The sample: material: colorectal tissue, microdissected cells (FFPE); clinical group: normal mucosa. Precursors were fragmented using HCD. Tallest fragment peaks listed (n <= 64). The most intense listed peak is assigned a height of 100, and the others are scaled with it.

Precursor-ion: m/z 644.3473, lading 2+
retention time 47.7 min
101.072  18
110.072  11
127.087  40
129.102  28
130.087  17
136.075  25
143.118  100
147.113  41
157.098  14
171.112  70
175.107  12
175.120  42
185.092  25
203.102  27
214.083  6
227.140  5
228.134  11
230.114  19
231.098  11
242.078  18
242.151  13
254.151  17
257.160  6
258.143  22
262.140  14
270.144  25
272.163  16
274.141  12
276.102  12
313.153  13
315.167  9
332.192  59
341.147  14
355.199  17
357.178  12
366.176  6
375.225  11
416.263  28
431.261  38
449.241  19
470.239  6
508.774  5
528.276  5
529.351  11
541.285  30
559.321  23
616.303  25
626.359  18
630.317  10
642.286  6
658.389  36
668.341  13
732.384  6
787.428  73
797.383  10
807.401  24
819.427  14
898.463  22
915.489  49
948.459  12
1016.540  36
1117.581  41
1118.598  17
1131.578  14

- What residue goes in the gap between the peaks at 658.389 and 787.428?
  Gap 129.039: glutamate (E), residue mass 129.043.

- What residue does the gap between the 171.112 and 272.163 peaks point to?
  Subtraction gives 101.051, which matches the residue mass of threonine (T) (101.048).

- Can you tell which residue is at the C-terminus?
  The residue is lysine (K).

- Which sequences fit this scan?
  AVTTQEVQVGQK
Estimated probability: 0.99

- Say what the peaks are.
  101.07 → imm Q
129.10 → y1-H2O
130.09 → y1-NH3
143.12 → a2
147.11 → y1
157.10 → internal VG
171.11 → b2
175.11 → internal TT-CO
185.09 → internal TT-H2O
203.10 → internal TT
228.13 → internal VQ
230.11 → internal TQ
254.15 → b3-H2O
257.16 → y2-H2O
258.14 → y2-NH3
272.16 → b3
315.17 → y3-NH3
332.19 → y3
355.20 → b4-H2O
357.18 → internal QEV
431.26 → y4
449.24 → y8-H2O^2
508.77 → y9^2
559.32 → y5
630.32 → b6
658.39 → y6
787.43 → y7
898.46 → y8-NH3
915.49 → y8
1016.54 → y9
1117.58 → y10

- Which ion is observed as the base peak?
  What appears at m/z 143.118 is a2, namely the first 2 residues (AV), charge 1+, minus CO.

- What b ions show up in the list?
  b2, b3 and b6.

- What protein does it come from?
  Non-homologous end-joining factor 1 (NHEJ1, Q9H9Q4), residues 220 to 231.

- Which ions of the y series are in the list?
  y1, y3, y4, y5, y6, y7, y8, y9 and y10.